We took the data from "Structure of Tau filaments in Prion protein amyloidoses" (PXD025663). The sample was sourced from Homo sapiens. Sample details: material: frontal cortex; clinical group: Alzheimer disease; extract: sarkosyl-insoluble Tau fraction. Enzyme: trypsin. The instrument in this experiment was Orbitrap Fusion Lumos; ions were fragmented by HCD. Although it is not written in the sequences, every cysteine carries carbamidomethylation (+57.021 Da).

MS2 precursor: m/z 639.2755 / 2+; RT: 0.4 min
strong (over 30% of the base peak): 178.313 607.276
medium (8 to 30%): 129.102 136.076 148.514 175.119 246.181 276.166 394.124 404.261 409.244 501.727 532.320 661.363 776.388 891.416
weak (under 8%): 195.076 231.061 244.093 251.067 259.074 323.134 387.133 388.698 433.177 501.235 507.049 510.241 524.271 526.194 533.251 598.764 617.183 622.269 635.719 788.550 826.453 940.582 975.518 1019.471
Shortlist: {"(-17.03)-QM(+15.99)QDDEQKTR": 0.99}
Precursor error: +0.8 ppm | Share of listed intensity explained: 46% | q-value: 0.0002 | Source protein: Paralemmin-1 (PALM, O75781) | Location: 73-82 | Observed mass: 1276.536 Da | Order not shown by the fragments: Q1-M2
Fragment assignments: y1 at 175.119, b2-CH4SO at 195.076, b2 at 259.074, y2 at 276.166, b3-CH4SO at 323.134, b3 at 387.133, y6^2 at 388.698, y3 at 404.261, y8-H2O^2 at 501.235, y8-NH3^2 at 501.727, y8^2 at 510.241, y4 at 532.320, parent-CH4SO^2 at 607.276, b5 at 617.183, y5 at 661.363, y6 at 776.388, y7 at 891.416, y8 at 1019.471